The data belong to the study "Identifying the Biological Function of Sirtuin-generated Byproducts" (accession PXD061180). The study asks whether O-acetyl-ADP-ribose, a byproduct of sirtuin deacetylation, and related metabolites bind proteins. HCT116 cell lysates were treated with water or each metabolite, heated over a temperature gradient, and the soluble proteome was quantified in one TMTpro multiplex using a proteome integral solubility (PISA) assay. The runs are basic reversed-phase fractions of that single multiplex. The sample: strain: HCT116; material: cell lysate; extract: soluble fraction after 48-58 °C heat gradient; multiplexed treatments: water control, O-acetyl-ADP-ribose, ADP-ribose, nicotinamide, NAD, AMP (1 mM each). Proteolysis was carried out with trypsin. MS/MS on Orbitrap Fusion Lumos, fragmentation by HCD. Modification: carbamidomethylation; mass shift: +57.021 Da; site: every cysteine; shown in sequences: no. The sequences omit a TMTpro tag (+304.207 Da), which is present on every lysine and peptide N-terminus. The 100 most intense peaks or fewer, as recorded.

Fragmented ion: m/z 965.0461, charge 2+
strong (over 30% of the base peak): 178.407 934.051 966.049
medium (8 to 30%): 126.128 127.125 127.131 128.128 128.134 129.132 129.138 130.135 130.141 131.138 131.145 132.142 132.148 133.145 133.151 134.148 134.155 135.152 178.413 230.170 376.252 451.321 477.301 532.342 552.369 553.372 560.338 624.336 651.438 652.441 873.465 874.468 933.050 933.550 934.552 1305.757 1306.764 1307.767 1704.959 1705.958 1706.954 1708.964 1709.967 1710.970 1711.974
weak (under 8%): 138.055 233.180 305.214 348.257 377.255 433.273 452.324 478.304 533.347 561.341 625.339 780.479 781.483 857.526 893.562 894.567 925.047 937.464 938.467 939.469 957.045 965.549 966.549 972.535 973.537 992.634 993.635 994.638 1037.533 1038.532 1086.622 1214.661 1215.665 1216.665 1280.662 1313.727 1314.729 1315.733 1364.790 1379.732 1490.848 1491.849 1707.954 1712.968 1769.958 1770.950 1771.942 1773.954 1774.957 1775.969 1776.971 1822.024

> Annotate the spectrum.
| m/z | ion |
|---|---|
| 451.321 | y1+ |
| 552.369 | y2+ |
| 651.438 | y3+ |
| 780.479 | y4+ |
| 893.562 | y5+ |
| 992.634 | y6+ |
| 1305.757 | y9+ |
| 376.252 | b1+ |
| 477.301 | b2+ |
| 624.336 | b3+ |
| 937.464 | b6+ |
| 560.338 | b3-CH4SO+ |
| 873.465 | b6-CH4SO+ |
| 972.535 | b7-CH4SO+ |
| 1214.661 | b9-CH4SO+ |
| 1313.727 | b10-CH4SO+ |
| 348.257 | a1+ |
| 933.050 | precursor-CH4SO++ |
| 305.214 | cleaved tag |
| 126.128 | reporter |
| 127.125 | reporter |
| 127.131 | reporter |
| 128.128 | reporter |
| 128.134 | reporter |
| 129.132 | reporter |
| 129.138 | reporter |
| 130.135 | reporter |
| 130.141 | reporter |
| 131.138 | reporter |
| 131.145 | reporter |
| 132.142 | reporter |
| 132.148 | reporter |
| 133.145 | reporter |
| 133.151 | reporter |
| 134.148 | reporter |
| 134.155 | reporter |
| 135.152 | reporter |
| 377.255 | b1+ 13C |
| 452.324 | y1+ 13C |
| 478.304 | b2+ 13C |
| 553.372 | y2+ 13C |
| 561.341 | b3-CH4SO+ 13C |
| 625.339 | b3+ 13C |
| 652.441 | y3+ 13C |
| 781.483 | y4+ 13C |
| 874.468 | b6-CH4SO+ 13C |
| 933.550 | precursor-CH4SO++ 13C |
| 938.467 | b6+ 13C |
| 939.469 | b6+ 13C2 |
| 973.537 | b7-CH4SO+ 13C |
| 993.635 | y6+ 13C |
| 994.638 | y6+ 13C2 |
| 1306.764 | y9+ 13C |
| 1307.767 | y9+ 13C2 |
| 1314.729 | b10-CH4SO+ 13C |
| 1315.733 | b10-CH4SO+ 13C2 |

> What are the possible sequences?
1. ATM[Oxidation]PTDVLEVTK | confident, 99%

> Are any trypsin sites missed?
It has none.

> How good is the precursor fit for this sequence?
From the calculated m/z, 965.0466, an error of -0.5 ppm follows.